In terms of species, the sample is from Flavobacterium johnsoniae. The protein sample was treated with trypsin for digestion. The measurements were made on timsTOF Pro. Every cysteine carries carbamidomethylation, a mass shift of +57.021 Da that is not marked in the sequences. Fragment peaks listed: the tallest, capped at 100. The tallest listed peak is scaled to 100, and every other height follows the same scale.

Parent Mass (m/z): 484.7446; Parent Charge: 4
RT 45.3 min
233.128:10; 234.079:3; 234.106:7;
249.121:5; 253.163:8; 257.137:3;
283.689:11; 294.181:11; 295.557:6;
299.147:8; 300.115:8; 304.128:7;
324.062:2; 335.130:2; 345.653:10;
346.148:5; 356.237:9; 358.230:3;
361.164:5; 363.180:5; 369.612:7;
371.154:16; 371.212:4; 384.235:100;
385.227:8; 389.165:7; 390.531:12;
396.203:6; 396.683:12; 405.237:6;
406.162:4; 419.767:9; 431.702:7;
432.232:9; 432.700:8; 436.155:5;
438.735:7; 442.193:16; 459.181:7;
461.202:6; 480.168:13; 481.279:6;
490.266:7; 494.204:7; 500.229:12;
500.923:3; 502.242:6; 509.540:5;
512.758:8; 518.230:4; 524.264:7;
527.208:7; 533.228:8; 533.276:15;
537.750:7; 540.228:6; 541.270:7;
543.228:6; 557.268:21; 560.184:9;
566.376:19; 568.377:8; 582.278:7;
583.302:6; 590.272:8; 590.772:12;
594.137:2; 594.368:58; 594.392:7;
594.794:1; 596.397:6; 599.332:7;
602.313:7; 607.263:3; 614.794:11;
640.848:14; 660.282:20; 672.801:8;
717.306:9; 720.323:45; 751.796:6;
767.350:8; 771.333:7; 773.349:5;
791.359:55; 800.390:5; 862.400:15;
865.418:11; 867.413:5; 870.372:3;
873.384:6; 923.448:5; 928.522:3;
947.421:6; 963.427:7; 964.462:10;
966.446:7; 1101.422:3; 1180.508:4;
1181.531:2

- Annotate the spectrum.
  363.180 y3; 557.268 y5; 720.323 y6; 791.359 y7; 862.400 y8; 431.702 y8^2; 963.427 y9; 590.272 y11^2; 384.235 b3; 481.279 b4; 594.368 b5; 346.148 y3-NH3; 540.228 y5-NH3; 537.750 y10-H2O^2; 253.163 b2-NH3; 356.237 a3; 566.376 a5; 389.165 internal-SETA; 590.772 y11^2 isotope

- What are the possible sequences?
  LRNPIYSETAAYGHMGR
ID confidence: 0.99

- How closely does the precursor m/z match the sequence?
  The calculated value is m/z 484.7428, and the resulting error is +3.7 ppm.

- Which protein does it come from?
  S-adenosylmethionine synthase (metK, A5FJU1), residues 359 to 375.

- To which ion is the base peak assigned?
  At m/z 384.235: b3, corresponding to the first 3 residues (LRN), charge 1+.

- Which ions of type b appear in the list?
  b3, b4 and b5.